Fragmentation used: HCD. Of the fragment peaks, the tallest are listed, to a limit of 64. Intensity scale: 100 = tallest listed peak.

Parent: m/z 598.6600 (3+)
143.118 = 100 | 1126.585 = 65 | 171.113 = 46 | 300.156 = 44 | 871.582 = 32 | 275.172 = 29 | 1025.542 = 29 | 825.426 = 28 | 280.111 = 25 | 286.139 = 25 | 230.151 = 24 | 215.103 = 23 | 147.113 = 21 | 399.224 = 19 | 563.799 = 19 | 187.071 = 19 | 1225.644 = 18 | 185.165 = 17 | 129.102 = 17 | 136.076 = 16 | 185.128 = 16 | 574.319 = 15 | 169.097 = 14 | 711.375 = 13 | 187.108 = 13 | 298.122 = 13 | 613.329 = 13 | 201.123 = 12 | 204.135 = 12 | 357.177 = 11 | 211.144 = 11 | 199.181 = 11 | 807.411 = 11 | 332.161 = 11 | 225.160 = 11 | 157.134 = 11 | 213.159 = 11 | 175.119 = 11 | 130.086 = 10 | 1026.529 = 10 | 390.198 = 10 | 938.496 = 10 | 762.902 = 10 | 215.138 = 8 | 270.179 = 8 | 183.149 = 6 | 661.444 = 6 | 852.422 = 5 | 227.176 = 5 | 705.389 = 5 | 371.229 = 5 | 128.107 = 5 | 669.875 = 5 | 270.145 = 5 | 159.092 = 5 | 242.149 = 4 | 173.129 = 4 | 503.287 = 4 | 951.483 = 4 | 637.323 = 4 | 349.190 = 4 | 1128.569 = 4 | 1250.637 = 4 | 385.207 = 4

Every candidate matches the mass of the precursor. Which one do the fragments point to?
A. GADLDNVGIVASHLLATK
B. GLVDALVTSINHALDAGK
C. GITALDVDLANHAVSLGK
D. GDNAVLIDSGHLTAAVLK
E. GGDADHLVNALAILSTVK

Answer B: GLVDALVTSINHALDAGK. Matching the b and y ions to the spectrum gives 3 for A, 20 for B, 3 for C, 1 for D and 1 for E.

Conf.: firm
Matched peaks: y1-18 = 129.102, y1-17 = 130.086, a2 = 143.118, y1 = 147.113, internal AL-28 = 157.134, b2 = 171.113, internal VT-28 = 173.129, internal AL = 185.128, internal LV-28 = 185.165, internal DA = 187.071, y2-17 = 187.108, internal VT = 201.123, y2 = 204.135, internal LV = 213.159, internal VD = 215.103, b3 = 270.179, y3 = 275.172, internal VDA = 286.139, internal DAL = 300.156, internal LDAG = 357.177, b4 = 385.207, y4 = 390.198, internal LVDA = 399.224, y5 = 503.287, y11^2 = 563.799, y6 = 574.319, y12^2 = 613.329, y13^2 = 669.875, y14^2 = 705.389, y7 = 711.375, y15^2 = 762.902, y8-18 = 807.411, y8 = 825.426, y9 = 938.496, y10 = 1025.542, y11 = 1126.585, y12 = 1225.644